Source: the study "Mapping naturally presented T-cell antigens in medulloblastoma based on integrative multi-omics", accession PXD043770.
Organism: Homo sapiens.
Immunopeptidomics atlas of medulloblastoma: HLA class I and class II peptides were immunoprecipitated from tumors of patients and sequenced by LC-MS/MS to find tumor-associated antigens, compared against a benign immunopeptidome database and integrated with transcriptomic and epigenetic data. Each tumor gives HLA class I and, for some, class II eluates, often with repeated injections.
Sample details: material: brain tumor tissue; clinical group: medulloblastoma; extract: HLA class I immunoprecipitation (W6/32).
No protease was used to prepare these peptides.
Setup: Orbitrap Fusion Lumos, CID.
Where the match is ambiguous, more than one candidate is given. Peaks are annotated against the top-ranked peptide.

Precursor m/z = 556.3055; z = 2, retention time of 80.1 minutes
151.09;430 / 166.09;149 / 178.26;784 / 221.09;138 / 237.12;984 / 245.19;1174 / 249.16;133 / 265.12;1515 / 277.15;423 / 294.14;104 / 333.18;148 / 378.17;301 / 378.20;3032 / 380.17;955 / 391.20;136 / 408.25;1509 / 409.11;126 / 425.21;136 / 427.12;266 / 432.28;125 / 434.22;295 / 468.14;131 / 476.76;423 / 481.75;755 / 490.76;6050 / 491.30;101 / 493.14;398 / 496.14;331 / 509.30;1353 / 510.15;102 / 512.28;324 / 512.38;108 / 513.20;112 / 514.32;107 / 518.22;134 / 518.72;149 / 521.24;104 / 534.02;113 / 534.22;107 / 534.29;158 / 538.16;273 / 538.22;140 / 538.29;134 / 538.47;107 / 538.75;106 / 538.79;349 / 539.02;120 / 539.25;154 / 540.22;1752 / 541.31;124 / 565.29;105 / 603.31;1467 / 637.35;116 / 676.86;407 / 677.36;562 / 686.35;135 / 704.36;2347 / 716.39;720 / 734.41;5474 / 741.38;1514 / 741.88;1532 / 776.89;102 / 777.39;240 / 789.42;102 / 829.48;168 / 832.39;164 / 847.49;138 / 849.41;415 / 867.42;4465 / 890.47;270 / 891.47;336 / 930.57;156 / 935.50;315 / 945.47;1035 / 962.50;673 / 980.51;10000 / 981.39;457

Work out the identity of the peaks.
[(245.19, "y2"), (408.25, "y3"), (509.30, "y4"), (637.35, "y5"), (734.41, "y6"), (847.49, "y7"), (265.12, "b2"), (378.20, "b3"), (603.31, "b5"), (704.36, "b6"), (867.42, "b7"), (980.51, "b8"), (716.39, "y6-H2O"), (829.48, "y7-H2O"), (686.35, "b6-H2O"), (849.41, "b7-H2O"), (962.50, "b8-H2O"), (237.12, "a2"), (249.16, "int. YL-CO"), (277.15, "int. YL")]

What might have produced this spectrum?
#1 TYLPQTYII (99%)

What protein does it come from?
Integral membrane protein 2C (ITM2C, Q9NQX7), residues 190 to 198.

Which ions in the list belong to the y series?
y2, y3, y4, y5, y6 and y7.